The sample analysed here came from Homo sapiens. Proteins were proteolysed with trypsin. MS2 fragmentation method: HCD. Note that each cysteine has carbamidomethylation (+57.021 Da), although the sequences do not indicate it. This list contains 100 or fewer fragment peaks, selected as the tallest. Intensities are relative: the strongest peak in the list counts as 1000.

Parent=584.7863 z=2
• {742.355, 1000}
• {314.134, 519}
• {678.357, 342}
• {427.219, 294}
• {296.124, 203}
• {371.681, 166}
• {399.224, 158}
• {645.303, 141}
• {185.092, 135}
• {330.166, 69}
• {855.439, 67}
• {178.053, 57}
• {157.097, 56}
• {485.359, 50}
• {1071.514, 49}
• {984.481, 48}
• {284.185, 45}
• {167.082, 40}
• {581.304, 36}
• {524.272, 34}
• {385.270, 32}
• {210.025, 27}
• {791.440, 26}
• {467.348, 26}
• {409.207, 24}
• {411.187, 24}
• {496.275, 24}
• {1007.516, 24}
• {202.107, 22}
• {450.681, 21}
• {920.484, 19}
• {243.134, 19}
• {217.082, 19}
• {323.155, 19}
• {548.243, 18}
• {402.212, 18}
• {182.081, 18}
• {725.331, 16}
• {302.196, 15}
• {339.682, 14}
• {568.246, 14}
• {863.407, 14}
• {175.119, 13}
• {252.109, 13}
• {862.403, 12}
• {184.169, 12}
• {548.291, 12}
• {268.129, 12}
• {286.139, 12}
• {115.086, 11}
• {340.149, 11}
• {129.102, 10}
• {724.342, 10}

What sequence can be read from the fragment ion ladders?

From precursor m/z 584.7863 and charge 2+, the neutral mass comes to 1167.558 Da.

The y series goes from the C-terminus, and its starting value is water plus a proton (19.018):
y1 175.119: +156.101 = R
y(n) 645.303: +470.184 = a gap of unknown composition
y(n) 742.355: +97.052 = P
y(n) 855.439: +113.084 = L/I
y(n) 984.481: +129.042 = E
y(n) 1071.514: +87.033 = S
End of the y ladder to MH+: 97.05 = P

Starting from a proton (1.007), the b series reads from the N-terminus:
b2 185.092: +184.085 = a gap consistent with P + S
b3 314.134: +129.042 = E
b4 427.219: +113.085 = L/I
b5 524.272: +97.053 = P

Reading, N- to C-terminus: PSELP[470.184 Da]R (unresolved stretches are given as masses). Leu and Ile weigh the same, so both are written L.

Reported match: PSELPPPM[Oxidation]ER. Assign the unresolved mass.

PPM[Oxidation]E accounts for the 470.184 gap (calc. 470.184).
Whole peptide: calculated 1167.559 Da, measured 1167.558.

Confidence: very high
Fragment annotation: {"157.097": "a2", "167.082": "b2-H2O", "175.119": "y1", "185.092": "b2", "217.082": "internal SE", "243.134": "internal EL", "286.139": "a3", "296.124": "b3-H2O", "314.134": "b3", "323.155": "y5^2", "330.166": "internal SEL", "339.682": "y6-CH4SO^2", "371.681": "y6^2", "399.224": "a4", "409.207": "b4-H2O", "427.219": "b4", "496.275": "a5", "524.272": "b5", "568.246": "internal PPPM[Oxidation]E", "581.304": "y5-CH4SO", "645.303": "y5", "678.357": "y6-CH4SO", "724.342": "y6-H2O", "725.331": "y6-NH3", "742.355": "y6", "791.440": "y7-CH4SO", "855.439": "y7", "920.484": "y8-CH4SO", "984.481": "y8", "1007.516": "y9-CH4SO", "1071.514": "y9"}